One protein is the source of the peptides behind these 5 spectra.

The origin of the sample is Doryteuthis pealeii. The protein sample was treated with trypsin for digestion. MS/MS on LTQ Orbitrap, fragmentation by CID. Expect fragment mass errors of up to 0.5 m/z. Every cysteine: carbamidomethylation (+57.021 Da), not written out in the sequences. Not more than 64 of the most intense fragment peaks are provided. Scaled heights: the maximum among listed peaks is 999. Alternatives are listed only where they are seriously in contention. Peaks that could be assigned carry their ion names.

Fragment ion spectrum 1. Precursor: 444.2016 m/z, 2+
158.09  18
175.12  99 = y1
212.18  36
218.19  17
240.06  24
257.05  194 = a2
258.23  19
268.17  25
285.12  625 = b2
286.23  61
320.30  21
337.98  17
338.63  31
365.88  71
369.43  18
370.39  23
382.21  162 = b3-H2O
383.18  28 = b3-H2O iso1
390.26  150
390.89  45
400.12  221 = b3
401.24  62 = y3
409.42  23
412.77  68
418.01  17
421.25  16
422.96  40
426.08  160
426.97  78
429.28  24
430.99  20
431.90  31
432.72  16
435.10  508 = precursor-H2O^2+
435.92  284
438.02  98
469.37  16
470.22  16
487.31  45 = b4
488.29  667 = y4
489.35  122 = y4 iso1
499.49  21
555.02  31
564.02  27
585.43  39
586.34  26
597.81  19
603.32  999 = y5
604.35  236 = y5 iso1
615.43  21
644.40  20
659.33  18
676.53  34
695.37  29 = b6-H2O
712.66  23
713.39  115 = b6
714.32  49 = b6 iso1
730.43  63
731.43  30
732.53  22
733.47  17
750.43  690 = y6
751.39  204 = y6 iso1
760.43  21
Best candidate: HFDSPER (prob. 98%)

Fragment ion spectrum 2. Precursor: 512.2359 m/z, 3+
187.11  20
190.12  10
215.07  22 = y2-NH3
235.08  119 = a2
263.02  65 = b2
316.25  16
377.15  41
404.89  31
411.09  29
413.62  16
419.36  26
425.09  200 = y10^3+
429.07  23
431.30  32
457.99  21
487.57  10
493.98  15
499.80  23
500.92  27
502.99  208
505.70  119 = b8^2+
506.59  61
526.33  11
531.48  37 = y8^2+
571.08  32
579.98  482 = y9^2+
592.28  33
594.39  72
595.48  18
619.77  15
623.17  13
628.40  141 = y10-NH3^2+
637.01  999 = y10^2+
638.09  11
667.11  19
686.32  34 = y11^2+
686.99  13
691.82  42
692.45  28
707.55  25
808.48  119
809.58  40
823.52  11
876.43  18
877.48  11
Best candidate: YVNPFNHHMYGR (prob. 99%)

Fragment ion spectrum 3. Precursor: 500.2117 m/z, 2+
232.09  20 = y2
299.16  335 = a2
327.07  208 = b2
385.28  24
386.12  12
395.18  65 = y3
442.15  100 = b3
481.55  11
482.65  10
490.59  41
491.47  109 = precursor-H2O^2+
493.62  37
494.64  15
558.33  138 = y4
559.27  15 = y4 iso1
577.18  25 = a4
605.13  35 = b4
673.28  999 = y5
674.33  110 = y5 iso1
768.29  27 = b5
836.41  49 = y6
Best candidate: YYDYYGR (prob. 99%)

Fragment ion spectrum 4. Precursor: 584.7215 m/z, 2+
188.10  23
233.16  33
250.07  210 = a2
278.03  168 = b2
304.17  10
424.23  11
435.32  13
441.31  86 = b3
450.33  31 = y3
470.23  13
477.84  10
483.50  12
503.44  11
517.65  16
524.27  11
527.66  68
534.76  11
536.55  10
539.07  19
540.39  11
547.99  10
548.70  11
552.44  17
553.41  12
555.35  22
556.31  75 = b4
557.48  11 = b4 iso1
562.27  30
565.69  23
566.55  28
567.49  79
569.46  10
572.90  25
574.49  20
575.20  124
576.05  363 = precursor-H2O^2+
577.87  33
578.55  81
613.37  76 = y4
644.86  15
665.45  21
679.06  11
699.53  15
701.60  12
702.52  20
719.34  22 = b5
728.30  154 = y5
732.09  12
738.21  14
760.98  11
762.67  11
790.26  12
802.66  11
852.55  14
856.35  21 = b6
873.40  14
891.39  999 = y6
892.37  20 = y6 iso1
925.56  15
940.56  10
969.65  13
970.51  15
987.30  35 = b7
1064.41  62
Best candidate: NYYDYHMY (prob. 99%)

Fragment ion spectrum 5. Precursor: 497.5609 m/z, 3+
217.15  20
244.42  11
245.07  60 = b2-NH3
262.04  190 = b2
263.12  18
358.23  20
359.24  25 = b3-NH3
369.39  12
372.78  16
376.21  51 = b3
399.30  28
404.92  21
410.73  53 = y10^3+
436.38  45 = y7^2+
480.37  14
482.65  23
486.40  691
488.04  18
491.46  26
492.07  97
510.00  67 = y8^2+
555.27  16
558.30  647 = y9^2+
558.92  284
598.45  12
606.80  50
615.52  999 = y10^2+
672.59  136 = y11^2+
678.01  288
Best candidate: FNNPFGQMWHGR (prob. 99%)

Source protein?
Reflectin-like protein A1 (D3UA43).

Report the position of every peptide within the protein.
YYDYYGR (48-54), FNNPFGQMWHGR (109-120), HFDSPER (150-156), YVNPFNHHMYGR (178-189), NYYDYHMY (343-350).

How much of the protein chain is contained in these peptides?
They cover 13% of the protein, 46 of its 350 residues.